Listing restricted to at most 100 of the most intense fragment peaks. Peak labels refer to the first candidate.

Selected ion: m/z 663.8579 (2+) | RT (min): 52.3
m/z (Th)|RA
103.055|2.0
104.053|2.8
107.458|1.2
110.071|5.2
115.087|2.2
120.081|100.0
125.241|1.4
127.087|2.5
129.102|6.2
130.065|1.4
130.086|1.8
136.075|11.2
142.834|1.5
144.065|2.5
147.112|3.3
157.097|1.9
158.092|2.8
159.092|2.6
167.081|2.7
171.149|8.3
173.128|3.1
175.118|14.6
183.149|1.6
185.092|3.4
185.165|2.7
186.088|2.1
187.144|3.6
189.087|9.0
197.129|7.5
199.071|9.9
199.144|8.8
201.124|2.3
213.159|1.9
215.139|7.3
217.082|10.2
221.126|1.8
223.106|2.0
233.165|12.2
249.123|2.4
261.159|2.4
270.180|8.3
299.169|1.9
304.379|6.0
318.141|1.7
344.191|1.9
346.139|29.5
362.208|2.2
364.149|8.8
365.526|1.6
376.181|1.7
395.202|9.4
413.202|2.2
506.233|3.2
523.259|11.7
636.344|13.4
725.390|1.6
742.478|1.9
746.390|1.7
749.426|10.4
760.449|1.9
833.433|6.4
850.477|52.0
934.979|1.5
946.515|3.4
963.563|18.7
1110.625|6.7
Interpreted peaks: 175.118 = y1 +R; 395.202 = y3 +GY; 523.259 = y4 +Q; 636.344 = y5 +L; 749.426 = y6 +L; 850.477 = y7 +T; 963.563 = y8 +I; 1110.625 = y9 +F; 217.082 = b2 +DT; 364.149 = b3 +F; 158.092 = y1-NH3; 506.233 = y4-NH3; 199.071 = b2-H2O; 346.139 = b3-H2O; 189.087 = a2; 186.088 = internal QG; 187.144 = internal IT-CO; 197.129 = internal IT-H2O; 215.139 = internal IT; 221.126 = internal TF-CO; 233.165 = internal FI-CO; 249.123 = internal TF; 261.159 = internal FI; 299.169 = internal LQG; 362.208 = internal TFI; 120.081 = imm F; 136.075 = imm Y
Matches:
* DTFITLLQGYR (confident)
Molecular formula: C61H95N15O18 | Monoisotopic mass: 1325.6980 Da | Precursor mass error: +2.5 ppm | Matched intensity: 76% | Measured neutral mass: 1325.701 Da

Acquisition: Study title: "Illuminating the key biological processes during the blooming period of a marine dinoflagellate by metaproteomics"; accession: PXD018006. Organism of origin: Prorocentrum donghaiense. Recorded for this sample: material: cells (field phytoplankton); setting: coastal sea, dinoflagellate bloom area; extract: tryptic peptides, high-pH reversed-phase fraction. Cleaved with trypsin. How were the spectra acquired? On Q Exactive HF, using HCD.